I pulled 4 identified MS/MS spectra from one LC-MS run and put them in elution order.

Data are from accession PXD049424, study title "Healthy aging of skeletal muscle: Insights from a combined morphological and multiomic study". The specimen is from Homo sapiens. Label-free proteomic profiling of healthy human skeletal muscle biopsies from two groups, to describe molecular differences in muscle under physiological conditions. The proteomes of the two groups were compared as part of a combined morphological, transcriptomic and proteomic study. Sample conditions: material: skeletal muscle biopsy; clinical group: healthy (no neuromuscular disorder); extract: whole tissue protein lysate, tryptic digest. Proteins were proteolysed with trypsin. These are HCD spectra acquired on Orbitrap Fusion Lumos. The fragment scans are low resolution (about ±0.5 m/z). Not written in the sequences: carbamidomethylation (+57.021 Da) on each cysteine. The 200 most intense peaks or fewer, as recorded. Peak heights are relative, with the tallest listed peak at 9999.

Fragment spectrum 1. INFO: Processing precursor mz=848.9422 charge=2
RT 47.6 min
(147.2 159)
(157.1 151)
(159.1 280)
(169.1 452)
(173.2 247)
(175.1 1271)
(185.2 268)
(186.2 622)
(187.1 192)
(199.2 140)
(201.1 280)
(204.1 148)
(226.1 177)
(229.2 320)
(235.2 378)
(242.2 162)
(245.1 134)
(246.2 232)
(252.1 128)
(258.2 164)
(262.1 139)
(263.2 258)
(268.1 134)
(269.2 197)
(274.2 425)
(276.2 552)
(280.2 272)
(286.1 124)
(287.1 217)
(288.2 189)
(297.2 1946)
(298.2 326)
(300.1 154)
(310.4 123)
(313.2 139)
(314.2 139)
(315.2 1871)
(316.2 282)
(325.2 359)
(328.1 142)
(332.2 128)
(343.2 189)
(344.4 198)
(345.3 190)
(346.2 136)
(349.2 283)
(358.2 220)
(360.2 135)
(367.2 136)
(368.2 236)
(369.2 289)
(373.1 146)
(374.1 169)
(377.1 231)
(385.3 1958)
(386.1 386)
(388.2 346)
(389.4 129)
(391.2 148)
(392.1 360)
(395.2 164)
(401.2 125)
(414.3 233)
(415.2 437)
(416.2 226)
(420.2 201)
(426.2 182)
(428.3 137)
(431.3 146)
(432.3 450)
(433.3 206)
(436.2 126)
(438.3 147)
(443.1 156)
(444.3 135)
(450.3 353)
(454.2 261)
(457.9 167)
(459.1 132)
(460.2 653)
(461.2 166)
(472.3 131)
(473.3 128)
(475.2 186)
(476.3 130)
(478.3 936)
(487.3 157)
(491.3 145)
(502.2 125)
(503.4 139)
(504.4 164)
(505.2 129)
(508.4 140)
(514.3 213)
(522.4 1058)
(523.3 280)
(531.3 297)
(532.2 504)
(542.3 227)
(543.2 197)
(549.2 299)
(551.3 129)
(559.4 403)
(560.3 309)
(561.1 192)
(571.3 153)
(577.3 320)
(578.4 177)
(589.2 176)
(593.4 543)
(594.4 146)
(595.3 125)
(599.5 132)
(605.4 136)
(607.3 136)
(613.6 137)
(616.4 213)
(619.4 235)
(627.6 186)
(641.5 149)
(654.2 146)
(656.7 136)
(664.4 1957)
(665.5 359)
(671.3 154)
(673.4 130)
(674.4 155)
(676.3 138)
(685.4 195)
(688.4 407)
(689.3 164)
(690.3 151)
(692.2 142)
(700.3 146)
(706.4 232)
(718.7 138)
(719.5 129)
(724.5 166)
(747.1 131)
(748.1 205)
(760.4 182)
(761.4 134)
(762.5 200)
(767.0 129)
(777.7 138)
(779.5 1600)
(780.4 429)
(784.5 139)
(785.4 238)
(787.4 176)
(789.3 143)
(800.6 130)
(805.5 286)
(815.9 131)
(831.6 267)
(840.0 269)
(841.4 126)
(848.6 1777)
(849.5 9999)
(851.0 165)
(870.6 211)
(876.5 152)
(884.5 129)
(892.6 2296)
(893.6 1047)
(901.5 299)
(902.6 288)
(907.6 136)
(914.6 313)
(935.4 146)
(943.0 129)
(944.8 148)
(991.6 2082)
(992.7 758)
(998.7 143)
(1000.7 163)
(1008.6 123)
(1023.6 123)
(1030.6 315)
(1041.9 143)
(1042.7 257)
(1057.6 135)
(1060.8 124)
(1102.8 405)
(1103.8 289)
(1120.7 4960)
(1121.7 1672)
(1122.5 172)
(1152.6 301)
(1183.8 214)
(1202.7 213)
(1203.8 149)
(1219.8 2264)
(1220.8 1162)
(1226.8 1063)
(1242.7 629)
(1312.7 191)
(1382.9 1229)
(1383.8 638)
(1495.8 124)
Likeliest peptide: EGQYVEVLDAAHPLR, 99%
Calculated mass: 1695.8580 Da
Bond coverage: 11 of 14
Species: Homo sapiens
Residues whose order the peaks leave open: E1-Q3, P13-L14
Identified fragments:
159.1,a2
169.1,b2-H2O
175.1,y1
297.2,b3-H2O
315.2,b3
385.3,y3
386.1,y3 iso1
450.3,a4
460.2,b4-H2O
478.3,b4
504.4,y4-H2O
522.4,y4
523.3,y4 iso1
559.4,b5-H2O
577.3,b5
593.4,y5
594.4,y5 iso1
664.4,y6
665.5,y6 iso1
688.4,b6-H2O
706.4,b6
779.5,y7
780.4,y7 iso1
787.4,b7-H2O
805.5,b7
892.6,y8
893.6,y8 iso1
901.5,b8-NH3
991.6,y9
992.7,y9 iso1
1102.8,y10-H2O
1103.8,y10-H2O iso1
1120.7,y10
1121.7,y10 iso1
1202.7,y11-NH3
1203.8,y11-NH3 iso1
1219.8,y11
1220.8,y11 iso1
1312.7,b12
1382.9,y12
1383.8,y12 iso1

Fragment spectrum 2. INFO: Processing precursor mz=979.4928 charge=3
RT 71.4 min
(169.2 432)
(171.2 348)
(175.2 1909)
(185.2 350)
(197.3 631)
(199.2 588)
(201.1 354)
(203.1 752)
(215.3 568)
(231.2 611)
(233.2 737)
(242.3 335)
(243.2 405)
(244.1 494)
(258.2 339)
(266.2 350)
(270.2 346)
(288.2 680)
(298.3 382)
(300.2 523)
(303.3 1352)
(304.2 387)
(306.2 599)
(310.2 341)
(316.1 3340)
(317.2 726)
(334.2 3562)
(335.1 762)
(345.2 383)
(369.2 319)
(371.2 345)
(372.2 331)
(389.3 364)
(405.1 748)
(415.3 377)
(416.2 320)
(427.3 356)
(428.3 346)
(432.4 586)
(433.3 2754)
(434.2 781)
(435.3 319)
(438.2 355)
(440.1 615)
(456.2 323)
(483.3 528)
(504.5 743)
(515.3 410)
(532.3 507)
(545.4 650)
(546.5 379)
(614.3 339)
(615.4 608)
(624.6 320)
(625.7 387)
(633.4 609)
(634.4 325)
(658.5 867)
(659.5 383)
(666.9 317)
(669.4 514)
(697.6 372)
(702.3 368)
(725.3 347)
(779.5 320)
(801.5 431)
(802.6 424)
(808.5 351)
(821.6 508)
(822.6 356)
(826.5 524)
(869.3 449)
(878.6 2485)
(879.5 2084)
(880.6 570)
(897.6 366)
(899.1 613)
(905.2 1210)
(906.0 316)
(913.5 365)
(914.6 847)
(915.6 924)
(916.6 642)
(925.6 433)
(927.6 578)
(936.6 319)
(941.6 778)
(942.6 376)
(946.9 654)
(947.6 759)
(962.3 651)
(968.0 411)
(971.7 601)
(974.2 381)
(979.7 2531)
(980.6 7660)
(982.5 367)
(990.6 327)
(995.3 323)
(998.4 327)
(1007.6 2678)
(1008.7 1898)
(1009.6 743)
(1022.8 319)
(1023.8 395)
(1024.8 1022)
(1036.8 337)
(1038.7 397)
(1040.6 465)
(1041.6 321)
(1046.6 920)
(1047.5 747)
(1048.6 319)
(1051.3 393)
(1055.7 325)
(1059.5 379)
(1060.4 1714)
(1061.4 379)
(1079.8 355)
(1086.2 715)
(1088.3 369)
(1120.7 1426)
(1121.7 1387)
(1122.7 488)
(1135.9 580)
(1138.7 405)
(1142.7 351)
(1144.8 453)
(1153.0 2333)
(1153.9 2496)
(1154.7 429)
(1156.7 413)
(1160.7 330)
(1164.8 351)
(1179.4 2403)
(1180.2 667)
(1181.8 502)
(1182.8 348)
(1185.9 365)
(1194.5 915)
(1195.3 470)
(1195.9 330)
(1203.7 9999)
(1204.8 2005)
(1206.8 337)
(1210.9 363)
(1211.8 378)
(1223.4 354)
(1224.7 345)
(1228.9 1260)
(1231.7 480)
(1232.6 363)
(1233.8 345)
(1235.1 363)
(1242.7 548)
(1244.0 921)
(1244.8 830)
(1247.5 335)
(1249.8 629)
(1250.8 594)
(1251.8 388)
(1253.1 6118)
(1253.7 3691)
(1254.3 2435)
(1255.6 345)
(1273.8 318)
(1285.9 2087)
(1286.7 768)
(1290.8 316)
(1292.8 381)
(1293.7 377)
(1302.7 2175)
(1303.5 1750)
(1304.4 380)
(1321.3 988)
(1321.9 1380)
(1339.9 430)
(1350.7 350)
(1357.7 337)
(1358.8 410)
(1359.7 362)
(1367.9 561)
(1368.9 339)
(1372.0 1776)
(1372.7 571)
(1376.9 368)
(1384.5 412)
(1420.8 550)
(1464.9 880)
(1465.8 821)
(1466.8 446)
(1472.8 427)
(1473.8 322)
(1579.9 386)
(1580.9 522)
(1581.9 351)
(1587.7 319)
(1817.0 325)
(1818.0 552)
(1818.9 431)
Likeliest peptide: DSMVVTWARPVDDGGTEIEGYILEKR, 99%
Calculated mass: 2935.4386 Da
Bond coverage: 20 of 25
Species: Homo sapiens
Residues whose order the peaks leave open: D1-S2, W7-R9, P10-V11
Identified fragments:
175.2,y1
185.2,b2-H2O
203.1,b2
303.3,y2
306.2,a3
316.1,b3-H2O
334.2,b3
432.4,y3
433.3,b4
434.2,b4 iso1
532.3,b5
545.4,y4
633.4,b6
634.4,b6 iso1
658.5,y5
659.5,y5 iso1
801.5,b7-H2O
821.6,y6
878.6,y7
1007.6,y8
1008.7,y8 iso1
1046.6,b9
1047.5,b9 iso1
1120.7,y9
1153.0,y20^2
1224.7,b11-H2O
1242.7,b11
1249.8,y10
1250.8,y10 iso1
1253.1,y22^2 or b23^2
1350.7,y11
1357.7,b12
1464.9,y13
1465.8,y13 iso1
1472.8,b13
1473.8,b13 iso1
1579.9,y14

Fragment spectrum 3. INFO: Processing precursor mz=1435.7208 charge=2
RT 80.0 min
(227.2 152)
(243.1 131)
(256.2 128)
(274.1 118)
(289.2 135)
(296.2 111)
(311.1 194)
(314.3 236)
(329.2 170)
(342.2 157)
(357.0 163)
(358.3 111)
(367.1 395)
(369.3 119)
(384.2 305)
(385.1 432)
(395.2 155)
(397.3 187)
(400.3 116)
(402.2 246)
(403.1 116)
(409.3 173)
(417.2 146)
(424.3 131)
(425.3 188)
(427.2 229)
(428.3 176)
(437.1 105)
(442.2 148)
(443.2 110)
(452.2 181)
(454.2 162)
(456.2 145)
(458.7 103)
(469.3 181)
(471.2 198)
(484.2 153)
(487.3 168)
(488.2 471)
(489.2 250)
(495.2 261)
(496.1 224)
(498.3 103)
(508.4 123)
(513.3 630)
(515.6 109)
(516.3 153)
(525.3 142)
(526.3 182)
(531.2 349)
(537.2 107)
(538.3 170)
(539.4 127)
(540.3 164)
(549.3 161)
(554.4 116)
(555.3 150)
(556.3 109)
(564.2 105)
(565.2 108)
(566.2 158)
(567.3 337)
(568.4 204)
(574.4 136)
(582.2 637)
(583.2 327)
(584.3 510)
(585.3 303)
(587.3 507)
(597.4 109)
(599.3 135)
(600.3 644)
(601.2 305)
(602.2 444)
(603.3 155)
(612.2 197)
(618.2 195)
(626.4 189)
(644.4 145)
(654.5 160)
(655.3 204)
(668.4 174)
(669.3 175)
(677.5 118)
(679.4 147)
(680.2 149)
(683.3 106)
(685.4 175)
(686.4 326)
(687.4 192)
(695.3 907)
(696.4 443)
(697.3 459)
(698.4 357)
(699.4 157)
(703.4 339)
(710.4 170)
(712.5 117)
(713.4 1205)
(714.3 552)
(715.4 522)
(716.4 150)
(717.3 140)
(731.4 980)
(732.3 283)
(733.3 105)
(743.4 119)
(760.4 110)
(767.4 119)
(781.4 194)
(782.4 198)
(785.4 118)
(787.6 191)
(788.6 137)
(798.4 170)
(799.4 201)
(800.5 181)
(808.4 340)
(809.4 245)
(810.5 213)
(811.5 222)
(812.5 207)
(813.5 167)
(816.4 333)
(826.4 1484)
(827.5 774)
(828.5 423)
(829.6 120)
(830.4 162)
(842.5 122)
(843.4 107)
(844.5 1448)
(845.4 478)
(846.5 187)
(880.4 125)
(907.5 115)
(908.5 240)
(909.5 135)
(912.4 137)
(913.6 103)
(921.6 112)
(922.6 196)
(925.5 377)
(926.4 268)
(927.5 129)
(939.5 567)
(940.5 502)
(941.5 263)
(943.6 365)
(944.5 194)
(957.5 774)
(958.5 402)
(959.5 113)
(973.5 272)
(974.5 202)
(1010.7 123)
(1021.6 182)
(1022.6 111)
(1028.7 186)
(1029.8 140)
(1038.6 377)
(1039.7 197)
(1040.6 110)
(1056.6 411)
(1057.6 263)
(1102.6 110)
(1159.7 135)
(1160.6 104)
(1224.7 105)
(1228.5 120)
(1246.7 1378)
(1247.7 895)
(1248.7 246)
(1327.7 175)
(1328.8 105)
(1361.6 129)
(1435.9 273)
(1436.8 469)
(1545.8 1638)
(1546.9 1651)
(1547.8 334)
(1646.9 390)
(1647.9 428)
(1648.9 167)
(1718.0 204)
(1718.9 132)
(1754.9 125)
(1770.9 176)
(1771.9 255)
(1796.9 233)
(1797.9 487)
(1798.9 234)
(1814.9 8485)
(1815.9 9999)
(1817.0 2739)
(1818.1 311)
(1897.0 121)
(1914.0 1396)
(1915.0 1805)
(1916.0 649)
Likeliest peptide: EDGTQSLIIVPATPSDSGEWTVVAQNR, 99%
Calculated mass: 2869.4094 Da
Bond coverage: 13 of 26
Species: Homo sapiens
Residues whose order the peaks leave open: E1-Q5, S6-L7, P14-D16, S17-E19, W20-T21, A24-R27
Identified fragments:
385.1,b4-H2O
488.2,y4
513.3,b5-H2O
531.2,b5
587.3,y5
600.3,b6-H2O
686.4,y6
687.4,y6 iso1
703.4,a7
713.4,b7-H2O
731.4,b7
732.3,b7 iso1
816.4,a8
826.4,b8-H2O
844.5,b8
845.4,b8 iso1
939.5,b9-H2O
957.5,b9
958.5,b9 iso1
973.5,y8
974.5,y8 iso1
1038.6,b10-H2O
1056.6,b10
1057.6,b10 iso1
1246.7,y11
1247.7,y11 iso1
1545.8,y14
1546.9,y14 iso1
1646.9,y15
1647.9,y15 iso1
1718.0,y16
1718.9,y16 iso1
1796.9,y17-H2O
1797.9,y17-NH3
1798.9,y17-NH3 iso1
1814.9,y17
1815.9,y17 iso1
1914.0,y18
1915.0,y18 iso1

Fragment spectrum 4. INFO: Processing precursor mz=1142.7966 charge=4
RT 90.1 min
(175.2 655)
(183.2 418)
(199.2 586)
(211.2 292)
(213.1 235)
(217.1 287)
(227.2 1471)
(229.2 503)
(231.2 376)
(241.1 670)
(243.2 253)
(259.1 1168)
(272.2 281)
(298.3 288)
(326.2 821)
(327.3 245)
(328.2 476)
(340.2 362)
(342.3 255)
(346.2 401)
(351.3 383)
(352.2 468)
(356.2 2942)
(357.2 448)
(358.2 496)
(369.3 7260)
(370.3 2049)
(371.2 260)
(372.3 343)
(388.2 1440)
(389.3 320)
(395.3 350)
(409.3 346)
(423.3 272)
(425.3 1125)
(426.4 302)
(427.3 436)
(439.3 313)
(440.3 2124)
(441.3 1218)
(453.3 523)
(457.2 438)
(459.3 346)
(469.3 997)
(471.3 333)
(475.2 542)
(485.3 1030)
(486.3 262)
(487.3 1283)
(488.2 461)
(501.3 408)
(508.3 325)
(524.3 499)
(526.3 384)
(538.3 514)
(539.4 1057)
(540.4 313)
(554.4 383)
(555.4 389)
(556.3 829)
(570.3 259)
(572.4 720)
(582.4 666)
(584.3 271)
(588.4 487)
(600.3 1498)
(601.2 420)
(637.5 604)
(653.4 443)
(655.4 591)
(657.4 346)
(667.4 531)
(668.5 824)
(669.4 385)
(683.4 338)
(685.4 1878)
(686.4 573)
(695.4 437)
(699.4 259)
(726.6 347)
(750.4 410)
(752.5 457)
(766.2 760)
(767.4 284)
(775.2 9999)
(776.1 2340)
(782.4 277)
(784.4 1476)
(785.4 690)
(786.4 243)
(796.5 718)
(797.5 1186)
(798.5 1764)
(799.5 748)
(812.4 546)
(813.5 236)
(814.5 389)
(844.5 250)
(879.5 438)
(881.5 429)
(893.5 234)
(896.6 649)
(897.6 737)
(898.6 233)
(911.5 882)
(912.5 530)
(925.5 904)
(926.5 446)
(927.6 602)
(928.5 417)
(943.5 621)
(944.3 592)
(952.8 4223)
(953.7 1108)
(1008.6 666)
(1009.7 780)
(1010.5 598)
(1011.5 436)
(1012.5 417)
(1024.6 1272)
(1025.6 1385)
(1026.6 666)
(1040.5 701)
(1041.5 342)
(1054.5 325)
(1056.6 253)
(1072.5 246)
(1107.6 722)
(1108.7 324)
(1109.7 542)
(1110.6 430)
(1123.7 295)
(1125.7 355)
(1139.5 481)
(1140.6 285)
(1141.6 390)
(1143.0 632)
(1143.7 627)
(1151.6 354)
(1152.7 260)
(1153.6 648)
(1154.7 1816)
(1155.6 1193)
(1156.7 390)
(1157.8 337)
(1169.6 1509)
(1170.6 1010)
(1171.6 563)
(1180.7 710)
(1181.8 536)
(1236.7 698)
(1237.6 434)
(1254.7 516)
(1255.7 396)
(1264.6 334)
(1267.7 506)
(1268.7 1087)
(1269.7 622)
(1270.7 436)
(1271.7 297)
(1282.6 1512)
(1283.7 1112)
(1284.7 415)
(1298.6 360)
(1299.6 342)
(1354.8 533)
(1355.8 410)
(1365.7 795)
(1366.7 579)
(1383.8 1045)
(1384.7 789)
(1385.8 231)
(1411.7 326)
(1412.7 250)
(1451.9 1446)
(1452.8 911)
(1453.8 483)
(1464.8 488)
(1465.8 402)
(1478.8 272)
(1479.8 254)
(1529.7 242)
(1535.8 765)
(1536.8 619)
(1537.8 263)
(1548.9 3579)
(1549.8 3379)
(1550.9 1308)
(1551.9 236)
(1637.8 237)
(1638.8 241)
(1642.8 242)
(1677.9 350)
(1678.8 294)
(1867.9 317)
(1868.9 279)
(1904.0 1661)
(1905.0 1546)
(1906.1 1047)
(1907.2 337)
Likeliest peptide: EEEVLPVEVTEEPEEEPISEEEIPEEPPSIEEVEEVAPPR, 99%
Calculated mass: 4567.1276 Da
Bond coverage: 27 of 39
Species: Homo sapiens
Residues whose order the peaks leave open: P6-V7, P13-E16, P17-I23, P24-E25
Identified fragments:
175.2,y1
231.2,a2
241.1,b2-H2O
259.1,b2
272.2,y2
369.3,y3
370.3,y3 iso1
388.2,b3
389.3,b3 iso1
440.3,y4
469.3,b4-H2O
487.3,b4
488.2,b4 iso1
539.4,y5
540.4,y5 iso1
582.4,b5-H2O
600.3,b5
601.2,b5 iso1
668.5,y6
775.2,y14^2
796.5,b7
797.5,y7
896.6,y8
925.5,b8
926.5,b8 iso1
952.8,y17^2
1024.6,b9
1025.6,y9
1026.6,y9 iso1
1107.6,b10-H2O
1108.7,b10-H2O iso1
1125.7,b10
1154.7,y10
1155.6,y10 iso1
1254.7,b11
1255.7,b11 iso1
1267.7,y11
1354.8,y12
1365.7,b12-H2O
1366.7,b12-H2O iso1
1383.8,b12
1384.7,b12 iso1
1451.9,y13
1452.8,y13 iso1
1548.9,y14
1549.8,y14 iso1
1677.9,y15
1678.8,y15 iso1
1867.9,b16
1868.9,b16 iso1
1904.0,y17
1905.0,y17 iso1